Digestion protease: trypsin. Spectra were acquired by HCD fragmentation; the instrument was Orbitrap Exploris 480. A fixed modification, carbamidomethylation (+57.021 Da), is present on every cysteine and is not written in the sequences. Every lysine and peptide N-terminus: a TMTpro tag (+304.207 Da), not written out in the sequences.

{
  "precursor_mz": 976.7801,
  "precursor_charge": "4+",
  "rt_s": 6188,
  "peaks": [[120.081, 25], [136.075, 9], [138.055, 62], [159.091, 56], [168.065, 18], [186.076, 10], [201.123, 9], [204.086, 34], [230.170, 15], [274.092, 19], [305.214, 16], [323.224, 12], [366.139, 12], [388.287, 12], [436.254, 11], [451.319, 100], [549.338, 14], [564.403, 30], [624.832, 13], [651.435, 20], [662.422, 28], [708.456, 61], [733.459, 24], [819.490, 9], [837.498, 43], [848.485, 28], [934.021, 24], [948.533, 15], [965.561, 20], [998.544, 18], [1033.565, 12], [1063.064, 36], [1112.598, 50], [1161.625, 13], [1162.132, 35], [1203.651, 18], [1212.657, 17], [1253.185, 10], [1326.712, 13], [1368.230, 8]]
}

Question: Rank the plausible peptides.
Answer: {"MLLADQGQSWKEEVVTVETWQEGSLK": 0.99}

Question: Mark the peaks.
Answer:
y1 451.319
y4 708.456
imm. W 159.091
b14(2+) 1112.598
y5 837.498
b13(2+) 1063.064
b15(2+) 1162.132
y2 564.403
b5 848.485
b3 662.422
b11(2+) 934.021
b4 733.459
y3 651.435
y6 965.561
b12(2+) 998.544
b16-H2O(2+) 1203.651
b16(2+) 1212.657
intact tag 305.214
y6-NH3 948.533
b2 549.338
b8 1161.625
b18(2+) 1326.712
b7 1033.565
b1 436.254
b17-H2O(2+) 1253.185
y5-H2O 819.490
internal VT 201.123
b19-H2O(2+) 1368.230

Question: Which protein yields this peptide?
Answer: Glutathione S-transferase P (GSTP1, P09211), residues 20 to 45.

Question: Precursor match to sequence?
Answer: Theoretical m/z = 976.7800, thus error = +0.1 ppm.